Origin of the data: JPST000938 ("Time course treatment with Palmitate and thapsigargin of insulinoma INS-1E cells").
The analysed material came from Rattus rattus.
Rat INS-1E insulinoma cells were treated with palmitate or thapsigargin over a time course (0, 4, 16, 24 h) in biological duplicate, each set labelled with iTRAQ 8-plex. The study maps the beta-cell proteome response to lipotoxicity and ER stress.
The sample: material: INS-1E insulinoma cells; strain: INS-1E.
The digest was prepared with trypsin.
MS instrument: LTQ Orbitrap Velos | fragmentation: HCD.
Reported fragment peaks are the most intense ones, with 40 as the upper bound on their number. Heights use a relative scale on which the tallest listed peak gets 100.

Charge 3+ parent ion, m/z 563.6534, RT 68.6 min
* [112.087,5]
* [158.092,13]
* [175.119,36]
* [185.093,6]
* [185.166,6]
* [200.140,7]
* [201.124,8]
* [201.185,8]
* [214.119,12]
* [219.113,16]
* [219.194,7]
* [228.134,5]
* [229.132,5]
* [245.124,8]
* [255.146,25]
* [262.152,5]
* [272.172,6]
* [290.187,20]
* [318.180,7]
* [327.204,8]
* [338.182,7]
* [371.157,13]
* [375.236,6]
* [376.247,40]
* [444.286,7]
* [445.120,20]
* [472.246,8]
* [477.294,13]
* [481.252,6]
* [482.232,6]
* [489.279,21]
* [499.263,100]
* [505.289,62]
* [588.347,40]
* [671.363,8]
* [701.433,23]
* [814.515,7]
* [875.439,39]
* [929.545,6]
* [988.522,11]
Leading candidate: (+304.21)-AEPSADLLVNLSR
Est. probability: 99%
Calculated mass: 1687.9412 Da; Precursor error: -1.6 ppm; Explained intensity: 63%; Backbone bonds with an ion: 10 of 12; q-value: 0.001
Ions assigned:
* [112.087,5] "imm R-NH3"
* [158.092,13] "y1-NH3"
* [175.119,36] "y1"
* [185.093,6] "internal-PS"
* [185.166,6] "n/a"
* [200.140,7] "internal-NL-CO"
* [201.124,8] "internal-LS"
* [201.185,8] "n/a"
* [214.119,12] "internal-VN"
* [219.113,16] "n/a"
* [219.194,7] "n/a"
* [228.134,5] "internal-NL"
* [229.132,5] "n/a"
* [245.124,8] "y2-NH3"
* [255.146,25] "n/a"
* [262.152,5] "y2"
* [272.172,6] "n/a"
* [290.187,20] "n/a"
* [318.180,7] "n/a"
* [327.204,8] "internal-LVN"
* [338.182,7] "n/a"
* [371.157,13] "internal-PSAD"
* [375.236,6] "y3"
* [376.247,40] "b1"
* [444.286,7] "n/a"
* [445.120,20] "n/a"
* [472.246,8] "y4-NH3"
* [477.294,13] "a2"
* [481.252,6] "n/a"
* [482.232,6] "n/a"
* [489.279,21] "y4"
* [499.263,100] "n/a"
* [505.289,62] "b2"
* [588.347,40] "y5"
* [671.363,8] "b4-H2O"
* [701.433,23] "y6"
* [814.515,7] "y7"
* [875.439,39] "b6"
* [929.545,6] "y8"
* [988.522,11] "b7"